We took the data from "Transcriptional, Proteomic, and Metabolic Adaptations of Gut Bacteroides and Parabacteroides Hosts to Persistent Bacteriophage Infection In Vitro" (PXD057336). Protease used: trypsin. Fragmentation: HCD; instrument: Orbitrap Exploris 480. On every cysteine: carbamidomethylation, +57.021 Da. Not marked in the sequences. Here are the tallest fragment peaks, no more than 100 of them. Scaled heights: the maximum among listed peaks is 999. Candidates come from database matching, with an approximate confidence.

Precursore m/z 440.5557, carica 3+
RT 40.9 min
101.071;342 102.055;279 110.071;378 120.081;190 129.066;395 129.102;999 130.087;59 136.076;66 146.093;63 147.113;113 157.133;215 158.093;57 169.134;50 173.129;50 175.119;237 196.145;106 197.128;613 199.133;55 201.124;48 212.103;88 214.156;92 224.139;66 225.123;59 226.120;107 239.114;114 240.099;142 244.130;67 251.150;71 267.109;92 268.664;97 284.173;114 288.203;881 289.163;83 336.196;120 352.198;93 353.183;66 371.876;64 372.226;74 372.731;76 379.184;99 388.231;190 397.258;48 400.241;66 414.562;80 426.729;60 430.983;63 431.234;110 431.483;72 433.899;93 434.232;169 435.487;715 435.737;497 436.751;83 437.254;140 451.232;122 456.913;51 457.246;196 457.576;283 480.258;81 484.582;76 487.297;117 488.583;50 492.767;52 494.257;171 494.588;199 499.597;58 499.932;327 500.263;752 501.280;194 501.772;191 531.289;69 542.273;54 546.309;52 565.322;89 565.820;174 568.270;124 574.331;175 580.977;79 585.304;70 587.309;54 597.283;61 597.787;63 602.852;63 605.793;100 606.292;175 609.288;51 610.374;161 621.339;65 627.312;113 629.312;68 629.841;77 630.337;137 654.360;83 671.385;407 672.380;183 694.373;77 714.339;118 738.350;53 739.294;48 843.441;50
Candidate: AIHEIEDDLHK, probable, 90%
Matched intensity: 19% | Bond coverage: 6 of 10 | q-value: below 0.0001 | Protein: UvrABC system protein B (uvrB, A0A139L3E3) | Protein positions: 258-268 | Taxon: Bacteroides intestinalis | Stretches of unproven order: A1-I2, H3-E4, I5-E6
Fragment ions: 129.102 (y1-H2O); 110.071 (imm. H); 102.055 (imm. E); 157.133 (a2); 568.270 (y9++); 451.232 (b4); 284.173 (y2); 147.113 (y1); 627.312 (y5); 226.120 (b4++); 379.184 (y9+++); 130.087 (y1-NH3); 199.133 (y3++); 738.350 (y6-H2O); 546.309 (b5-H2O); 397.258 (y3)
Probably mixed in: QQFDKPSVVNR/3 at m/z 439.90, with 175.119 (y1); 289.163 (y2); 388.231 (y3); 487.297 (y4); 574.331 (y5); 671.385 (y6)